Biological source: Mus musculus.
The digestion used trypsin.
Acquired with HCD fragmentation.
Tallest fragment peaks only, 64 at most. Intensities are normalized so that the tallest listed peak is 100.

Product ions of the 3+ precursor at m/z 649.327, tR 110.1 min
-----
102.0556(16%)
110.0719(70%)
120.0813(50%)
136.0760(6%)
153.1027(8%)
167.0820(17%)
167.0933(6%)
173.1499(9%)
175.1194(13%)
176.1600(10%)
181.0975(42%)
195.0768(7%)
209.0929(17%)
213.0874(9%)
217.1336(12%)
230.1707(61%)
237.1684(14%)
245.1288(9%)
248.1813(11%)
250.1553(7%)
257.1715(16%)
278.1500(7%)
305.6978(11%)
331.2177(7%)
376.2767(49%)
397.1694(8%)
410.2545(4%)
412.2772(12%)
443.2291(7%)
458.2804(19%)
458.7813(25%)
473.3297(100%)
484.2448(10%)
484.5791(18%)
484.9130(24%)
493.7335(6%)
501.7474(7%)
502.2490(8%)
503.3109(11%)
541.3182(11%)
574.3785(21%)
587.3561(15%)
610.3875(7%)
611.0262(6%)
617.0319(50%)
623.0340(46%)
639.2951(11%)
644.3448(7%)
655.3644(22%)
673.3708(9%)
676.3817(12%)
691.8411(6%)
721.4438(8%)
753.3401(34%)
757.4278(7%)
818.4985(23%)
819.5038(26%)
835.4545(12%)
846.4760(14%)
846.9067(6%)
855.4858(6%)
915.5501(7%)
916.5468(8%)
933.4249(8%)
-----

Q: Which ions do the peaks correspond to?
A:
376.2767,y1 +K[TMT6plex]
473.3297,y2 +P
237.1684,y2^2
574.3785,y3 +T
721.4438,y4 +F
818.4985,y5 +P
915.5501,y6 +P
458.2804,y6^2
397.1694,b1 +[TMT6plex]-S[Phospho]
639.2951,b3 +LE
753.3401,b4 +N
412.2772,b2-98
541.3182,b3-98
655.3644,b4-98
933.4249,b6-98
443.2291,int PPFT
102.0556,imm(E)
120.0813,imm(F)
230.1707,intact tag
916.5468,y6 M+1

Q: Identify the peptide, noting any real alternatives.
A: [TMT6plex]-S[Phospho]LENPT[Phospho]PPFTPK[TMT6plex]
Certainty: firm, 99%

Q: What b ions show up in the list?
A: b1, b3 and b4.

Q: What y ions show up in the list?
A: y1, y2, y3, y4, y5 and y6.

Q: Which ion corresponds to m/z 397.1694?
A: You are looking at b1 at m/z 397.1694, which corresponds to the first residue (S), charge 1+.